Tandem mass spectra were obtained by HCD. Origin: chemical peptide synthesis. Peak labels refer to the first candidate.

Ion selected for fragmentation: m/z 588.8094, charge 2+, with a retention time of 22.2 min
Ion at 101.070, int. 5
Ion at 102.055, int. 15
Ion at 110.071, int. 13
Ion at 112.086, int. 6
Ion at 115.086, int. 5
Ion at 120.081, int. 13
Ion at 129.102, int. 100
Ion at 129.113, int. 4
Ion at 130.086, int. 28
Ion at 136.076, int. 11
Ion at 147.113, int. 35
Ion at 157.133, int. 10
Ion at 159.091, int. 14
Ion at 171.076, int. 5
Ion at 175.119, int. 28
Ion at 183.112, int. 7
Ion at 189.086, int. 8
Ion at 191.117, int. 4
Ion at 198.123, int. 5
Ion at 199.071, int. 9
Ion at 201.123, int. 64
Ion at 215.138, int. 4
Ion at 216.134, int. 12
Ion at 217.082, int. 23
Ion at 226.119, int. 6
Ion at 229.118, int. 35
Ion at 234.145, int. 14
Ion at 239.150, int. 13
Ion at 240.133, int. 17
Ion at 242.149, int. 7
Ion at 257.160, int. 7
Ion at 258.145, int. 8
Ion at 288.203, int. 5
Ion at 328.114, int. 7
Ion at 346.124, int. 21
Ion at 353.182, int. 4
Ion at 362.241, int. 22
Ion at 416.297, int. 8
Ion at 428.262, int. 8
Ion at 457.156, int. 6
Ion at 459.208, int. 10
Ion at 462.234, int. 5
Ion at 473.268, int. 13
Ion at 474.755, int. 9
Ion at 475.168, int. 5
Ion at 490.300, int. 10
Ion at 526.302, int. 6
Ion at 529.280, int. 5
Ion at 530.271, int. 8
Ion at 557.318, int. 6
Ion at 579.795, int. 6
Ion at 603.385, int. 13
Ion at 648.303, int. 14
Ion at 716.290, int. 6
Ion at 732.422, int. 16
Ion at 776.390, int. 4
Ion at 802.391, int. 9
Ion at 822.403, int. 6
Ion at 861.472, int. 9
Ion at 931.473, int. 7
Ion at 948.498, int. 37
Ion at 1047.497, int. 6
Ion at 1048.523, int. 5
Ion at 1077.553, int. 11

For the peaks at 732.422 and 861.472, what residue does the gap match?
The gap comes to 129.050. The residue that fits is glutamate (E), residue mass 129.043.

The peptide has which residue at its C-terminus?
K = lysine.

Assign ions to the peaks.
101.070: imm Q
102.055: imm E
129.102: y1-H2O
130.086: y1-NH3
147.113: y1
189.086: int(ES-CO)
199.071: int(ES-H2O)
201.123: a2
216.134: y2-H2O
217.082: int(ES)
229.118: b2
234.145: y2
242.149: int(LQ)
257.160: int(QK)
328.114: int(ESE-H2O)
346.124: int(ESE)
362.241: y3
459.208: int(SEEL)
473.268: y4-NH3
474.755: y8 2+
475.168: int(ESEE)
490.300: y4
530.271: y9-H2O 2+
579.795: p-H2O 2+
603.385: y5
732.422: y6
861.472: y7
931.473: y8-NH3
948.498: y8
1077.553: y9

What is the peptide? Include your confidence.
VESEELQKSK
Match confidence: confident, 99%